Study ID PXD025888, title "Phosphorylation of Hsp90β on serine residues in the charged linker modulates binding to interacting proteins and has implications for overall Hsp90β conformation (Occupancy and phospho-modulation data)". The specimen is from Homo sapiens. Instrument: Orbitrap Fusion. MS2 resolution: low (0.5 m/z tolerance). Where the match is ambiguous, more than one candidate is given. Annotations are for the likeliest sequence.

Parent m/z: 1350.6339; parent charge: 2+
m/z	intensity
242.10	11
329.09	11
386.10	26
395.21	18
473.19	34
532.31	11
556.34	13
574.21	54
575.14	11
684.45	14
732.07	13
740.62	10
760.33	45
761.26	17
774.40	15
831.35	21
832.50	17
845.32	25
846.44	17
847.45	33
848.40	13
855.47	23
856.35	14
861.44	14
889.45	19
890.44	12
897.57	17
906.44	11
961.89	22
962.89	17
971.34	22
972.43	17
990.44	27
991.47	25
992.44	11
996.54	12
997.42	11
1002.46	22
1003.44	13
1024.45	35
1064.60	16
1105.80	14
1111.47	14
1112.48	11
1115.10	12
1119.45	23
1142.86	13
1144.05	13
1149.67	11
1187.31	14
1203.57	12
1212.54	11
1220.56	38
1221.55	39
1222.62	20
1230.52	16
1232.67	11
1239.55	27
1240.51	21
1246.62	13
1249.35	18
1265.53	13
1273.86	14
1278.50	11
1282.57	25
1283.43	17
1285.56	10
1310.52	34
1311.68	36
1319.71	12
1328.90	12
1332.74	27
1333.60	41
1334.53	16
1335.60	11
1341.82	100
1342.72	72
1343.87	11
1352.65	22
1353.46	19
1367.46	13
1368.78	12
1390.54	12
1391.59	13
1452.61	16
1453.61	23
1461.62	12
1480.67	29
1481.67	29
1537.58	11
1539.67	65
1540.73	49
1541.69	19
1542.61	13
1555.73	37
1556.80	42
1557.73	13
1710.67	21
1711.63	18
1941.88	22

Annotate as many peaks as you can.
242.10 -> y_2, 329.09 -> y_3, 386.10 -> y_4, 395.21 -> b_3, 473.19 -> y_5, 532.31 -> b_4, 574.21 -> y_6, 575.14 -> y_6+i, 684.45 -> b_12^2, 760.33 -> y_7, 761.26 -> y_7+i, 774.40 -> b_6, 861.44 -> b_7, 889.45 -> y_8, 890.44 -> y_8+i, 990.44 -> y_9, 996.54 -> a_8, 1024.45 -> b_8, 1111.47 -> b_9, 1112.48 -> b_9+i, 1119.45 -> y_10, 1220.56 -> y_11, 1221.55 -> b_10-18, 1222.62 -> b_10-18+i, 1239.55 -> b_10, 1240.51 -> b_10+i, 1282.57 -> a_11, 1310.52 -> b_11, 1333.60 -> y_12, 1334.53 -> y_12+i, 1341.82 -> prec-18^2, 1367.46 -> b_12, 1390.54 -> y_13, 1391.59 -> y_13+i, 1461.62 -> y_14, 1480.67 -> b_13, 1481.67 -> b_13+i, 1710.67 -> b_15, 1711.63 -> b_15+i

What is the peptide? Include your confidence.
* R(+10.01)VEHNQSYSQAGITETEWTSGSSK(+8.01) [almost certain]

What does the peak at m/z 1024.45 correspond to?
The signal at m/z 1024.45 is annotated b_8: the first 8 residues (RVEHNQSY), charge 1+.

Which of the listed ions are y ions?
y2, y3, y4, y5, y6, y7, y8, y9, y10, y11, y12, y13 and y14.

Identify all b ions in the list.
b3, b4, b6, b7, b8, b9, b10, b11, b12, b13 and b15.

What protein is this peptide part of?
Lamina-associated polypeptide 2, isoforms beta/gamma (TMPO, P42167), residues 216 to 239.